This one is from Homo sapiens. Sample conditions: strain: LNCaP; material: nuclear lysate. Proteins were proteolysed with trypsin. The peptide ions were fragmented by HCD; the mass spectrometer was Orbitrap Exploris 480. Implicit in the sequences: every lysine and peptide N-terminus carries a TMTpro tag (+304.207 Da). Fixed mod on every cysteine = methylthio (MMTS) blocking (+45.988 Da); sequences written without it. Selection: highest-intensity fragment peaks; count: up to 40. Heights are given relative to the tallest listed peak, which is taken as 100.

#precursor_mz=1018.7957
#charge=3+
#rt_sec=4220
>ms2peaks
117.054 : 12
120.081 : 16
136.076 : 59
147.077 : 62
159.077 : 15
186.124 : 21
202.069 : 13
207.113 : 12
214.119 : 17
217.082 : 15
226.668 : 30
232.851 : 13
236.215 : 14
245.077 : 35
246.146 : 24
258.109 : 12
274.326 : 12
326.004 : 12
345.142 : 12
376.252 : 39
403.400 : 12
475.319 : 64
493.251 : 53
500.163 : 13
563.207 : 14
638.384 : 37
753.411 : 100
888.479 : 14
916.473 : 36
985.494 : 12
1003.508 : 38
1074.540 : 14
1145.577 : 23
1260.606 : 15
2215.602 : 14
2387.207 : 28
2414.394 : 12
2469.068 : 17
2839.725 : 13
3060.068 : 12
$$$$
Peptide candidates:
#1 AVYDYSAADEDEVSFQDGDTIVNVQ - high, 90%
Formula: C126[13C]7H197N29[15N]2O51; Theoretical neutral mass: 3053.3950 Da; Backbone bonds with an ion: 11 of 24; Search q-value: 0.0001; Source protein: LIM and SH3 domain protein 1 (LASP1, Q14847); Position in protein: 209-233; Peptide ends: one end was not made by the enzyme; Residues the ladder does not order: E10-N23
Fragment annotation: 120.08 = imm F, 136.08 = imm Y, 147.08 = y1, 159.08 = internal SA, 186.12 = internal VN-CO, 214.12 = internal VN, 217.08 = internal DT, 245.08 = internal DE, 246.15 = y2, 258.11 = internal AAD, 345.14 = internal SAAD, 376.25 = b1, 475.32 = b2, 638.38 = b3, 753.41 = b4, 888.48 = a5, 916.47 = b5, 985.49 = b6-H2O, 1003.51 = b6, 1074.54 = b7, 1145.58 = b8, 1260.61 = b9